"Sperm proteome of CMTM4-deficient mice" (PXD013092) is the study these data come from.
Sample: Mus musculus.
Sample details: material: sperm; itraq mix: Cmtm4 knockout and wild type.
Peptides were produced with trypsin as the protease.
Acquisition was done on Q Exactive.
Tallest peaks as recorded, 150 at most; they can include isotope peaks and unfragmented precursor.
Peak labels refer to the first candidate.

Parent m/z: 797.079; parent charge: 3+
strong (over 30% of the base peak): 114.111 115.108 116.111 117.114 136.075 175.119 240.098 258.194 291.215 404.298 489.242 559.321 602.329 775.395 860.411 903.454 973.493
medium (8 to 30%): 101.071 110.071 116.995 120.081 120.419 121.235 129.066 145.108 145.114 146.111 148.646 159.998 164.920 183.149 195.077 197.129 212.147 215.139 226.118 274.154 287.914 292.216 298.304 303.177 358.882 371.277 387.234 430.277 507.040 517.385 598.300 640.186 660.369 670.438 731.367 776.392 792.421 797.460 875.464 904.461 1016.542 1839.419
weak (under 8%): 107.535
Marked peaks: b7 903.454; tag reporter 117.114; tag reporter 114.111; tag reporter 115.108; tag reporter 116.111; b6 775.395; b1 258.194; y1 175.119; y8 973.493; y7 860.411; y5 602.329; b4 559.321; y4 489.242; cleaved tag 145.108; b7 13C 904.461; y6 731.367; y2 303.177; a7 875.464; b8 1016.542; b5 660.369; b3 430.277; b6 13C 776.392; immonium Q 101.071
Sequence: [iTRAQ4plex]-IATETDQIGTEIIEELGEQR - firm, 99%
PTMs: an iTRAQ 4-plex tag on the N-terminus | Bond coverage: 14 of 19 | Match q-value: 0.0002 | Protein match: Vesicle transport through interaction with t-SNAREs homolog 1B (Vti1b, O88384) | Order not fixed by the main ion series: A2-T3, G9-I12, G17-E18